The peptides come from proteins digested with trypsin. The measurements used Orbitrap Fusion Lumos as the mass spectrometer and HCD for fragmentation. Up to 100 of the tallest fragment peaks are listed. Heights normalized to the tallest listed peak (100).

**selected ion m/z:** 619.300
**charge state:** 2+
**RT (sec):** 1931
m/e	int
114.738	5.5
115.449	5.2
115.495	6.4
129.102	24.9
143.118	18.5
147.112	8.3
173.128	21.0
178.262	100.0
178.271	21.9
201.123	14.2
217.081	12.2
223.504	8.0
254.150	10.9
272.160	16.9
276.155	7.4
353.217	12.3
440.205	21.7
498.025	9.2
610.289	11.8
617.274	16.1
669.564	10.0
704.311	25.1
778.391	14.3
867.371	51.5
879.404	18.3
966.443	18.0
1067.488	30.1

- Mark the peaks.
  y(1)+ +K (147.11), y(2)+ +E (276.16), y(5)+ +PED (617.27), y(6)+ +S (704.31), y(7)+ +Y (867.37), y(8)+ +V (966.44), y(9)+ +T (1067.49), b(3)+ +AVT (272.16), y(1)-H2O+ (129.10), b(3)-H2O+ (254.15), b(4)-H2O+ (353.22), a(2)+ (143.12), p-H2O++ (610.29), internal VT-CO (173.13), internal VT (201.12)

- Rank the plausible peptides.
  #1 AVTVYSPEDEK, 0.99